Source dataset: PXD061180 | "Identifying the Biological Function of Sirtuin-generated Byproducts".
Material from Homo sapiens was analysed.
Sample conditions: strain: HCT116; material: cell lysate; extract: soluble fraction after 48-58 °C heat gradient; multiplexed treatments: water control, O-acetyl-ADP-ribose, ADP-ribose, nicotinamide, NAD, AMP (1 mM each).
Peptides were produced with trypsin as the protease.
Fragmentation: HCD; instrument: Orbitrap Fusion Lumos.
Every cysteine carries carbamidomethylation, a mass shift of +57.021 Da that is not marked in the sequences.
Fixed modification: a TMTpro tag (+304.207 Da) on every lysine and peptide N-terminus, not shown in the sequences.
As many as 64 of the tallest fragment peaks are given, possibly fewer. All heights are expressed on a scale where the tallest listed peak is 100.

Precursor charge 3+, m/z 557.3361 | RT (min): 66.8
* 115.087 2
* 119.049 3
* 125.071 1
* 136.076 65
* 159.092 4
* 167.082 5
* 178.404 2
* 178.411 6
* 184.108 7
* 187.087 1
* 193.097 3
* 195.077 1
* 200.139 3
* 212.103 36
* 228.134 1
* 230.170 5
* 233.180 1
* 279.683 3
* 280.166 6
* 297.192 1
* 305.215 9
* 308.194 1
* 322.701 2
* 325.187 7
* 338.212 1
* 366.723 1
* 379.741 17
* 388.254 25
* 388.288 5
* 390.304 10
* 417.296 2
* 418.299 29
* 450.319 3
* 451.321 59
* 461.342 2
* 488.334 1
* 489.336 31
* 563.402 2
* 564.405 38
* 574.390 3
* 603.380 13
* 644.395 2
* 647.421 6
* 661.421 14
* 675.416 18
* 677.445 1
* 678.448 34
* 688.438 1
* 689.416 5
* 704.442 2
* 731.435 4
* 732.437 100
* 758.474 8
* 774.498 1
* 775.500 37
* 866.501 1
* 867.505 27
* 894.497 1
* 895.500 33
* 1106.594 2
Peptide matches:
  IAWGYPNLK: firm
Formula: C68[13C]14H126N14[15N]4O18; Share of listed intensity explained: 87%; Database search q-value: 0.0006; Protein match: Large ribosomal subunit protein uL30 (RPL7, P18124); Protein positions: 140-148; Organism: Homo sapiens; Order not shown by the fragments: none
Peak labels: y1 451.321; y2 564.405; y3 678.448; y4 775.500; y4^2+ 388.254; b1 418.299; b2 489.336; b3 675.416; b4 732.437; b5 895.500; b7 1106.594; y3-17 661.421; y4-17 758.474; y4-17^2+ 379.741; a1 390.304; a2 461.342; a3 647.421; a4 704.442; a5 867.505; internal PN-28 184.108; internal NL-28 200.139; internal PN 212.103; internal NL 228.134; internal PNL 325.187; Y immonium 136.076; W immonium 159.092; tag ion 305.215